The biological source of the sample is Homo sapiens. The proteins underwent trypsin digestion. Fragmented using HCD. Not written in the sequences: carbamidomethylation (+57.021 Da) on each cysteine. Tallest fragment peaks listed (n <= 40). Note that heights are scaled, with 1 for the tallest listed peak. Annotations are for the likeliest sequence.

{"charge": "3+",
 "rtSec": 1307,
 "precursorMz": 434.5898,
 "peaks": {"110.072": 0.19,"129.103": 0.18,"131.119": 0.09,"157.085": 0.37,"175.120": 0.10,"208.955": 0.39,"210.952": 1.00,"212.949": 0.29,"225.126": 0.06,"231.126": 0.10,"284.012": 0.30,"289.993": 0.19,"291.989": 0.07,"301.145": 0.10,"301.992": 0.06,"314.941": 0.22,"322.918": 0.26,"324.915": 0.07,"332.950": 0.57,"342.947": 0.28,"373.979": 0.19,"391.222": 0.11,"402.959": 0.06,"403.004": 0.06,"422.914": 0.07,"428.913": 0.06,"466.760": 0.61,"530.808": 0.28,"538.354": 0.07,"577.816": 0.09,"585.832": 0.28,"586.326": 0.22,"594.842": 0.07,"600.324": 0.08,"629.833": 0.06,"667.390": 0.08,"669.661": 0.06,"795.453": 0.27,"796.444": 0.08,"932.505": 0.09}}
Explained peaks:
175.120 → y1 +R
538.354 → y4 +HIL
667.390 → y5 +E
795.453 → y6 +Q
932.505 → y7 +H
466.760 → y7++
530.808 → y8++ +K
594.842 → y9++ +Q
585.832 → y9-H2O++
586.326 → y9-NH3++
225.126 → b2-NH3
428.913 → precursor-NH3+++
110.072 → imm H
Best candidate: IQKHQEHILR, probability 0.99
Modified residues: none; Formula: C57H96N20O15; Calculated monoisotopic mass: 1300.7364 Da; Precursor error: +8.6 ppm; Share of listed intensity explained: 31%; Protein: Transcription intermediary factor 1-beta (TRIM28, Q13263); Residues: 338-347; Protein's organism: Homo sapiens; Observed mass: 1300.748 Da; Stretches of unproven order: H7-L9